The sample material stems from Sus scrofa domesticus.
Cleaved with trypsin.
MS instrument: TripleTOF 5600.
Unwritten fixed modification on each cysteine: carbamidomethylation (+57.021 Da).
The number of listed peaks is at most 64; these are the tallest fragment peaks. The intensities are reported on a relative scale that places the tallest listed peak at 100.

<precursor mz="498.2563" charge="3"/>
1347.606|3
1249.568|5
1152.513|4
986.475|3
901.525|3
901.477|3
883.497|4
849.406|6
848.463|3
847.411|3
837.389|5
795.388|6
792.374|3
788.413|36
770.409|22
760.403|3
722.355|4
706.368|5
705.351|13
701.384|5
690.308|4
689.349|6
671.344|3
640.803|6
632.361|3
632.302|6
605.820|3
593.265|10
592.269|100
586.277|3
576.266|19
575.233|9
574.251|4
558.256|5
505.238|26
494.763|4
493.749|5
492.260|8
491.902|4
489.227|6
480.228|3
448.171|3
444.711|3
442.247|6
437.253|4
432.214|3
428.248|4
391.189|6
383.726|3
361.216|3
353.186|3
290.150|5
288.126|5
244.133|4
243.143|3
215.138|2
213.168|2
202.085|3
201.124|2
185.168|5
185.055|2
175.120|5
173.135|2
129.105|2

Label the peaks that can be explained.
175.120 = y1 | 290.150 = y2 | 391.189 = y3 | 505.238 = y4 | 592.269 = y5 | 705.351 = y6 | 353.186 = y6 2+ | 792.374 = y7 | 849.406 = y8 | 1152.513 = y11 | 640.803 = y12 2+ | 701.384 = b7 | 788.413 = b8 | 494.763 = b10 2+ | 574.251 = y5-H2O | 575.233 = y5-NH3 | 288.126 = y5-NH3 2+ | 632.302 = y12-NH3 2+ | 770.409 = b8-H2O | 883.497 = b9-H2O | 442.247 = b9-H2O 2+ | 185.168 = a2 | 492.260 = p-H2O 3+ | 201.124 = internal SI

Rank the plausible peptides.
VIKDTSGSISNTDR
Confidence in the match: very strong

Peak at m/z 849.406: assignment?
The peak at m/z 849.406 comes from y8, that is, the last 8 residues (GSISNTDR), charge 1+.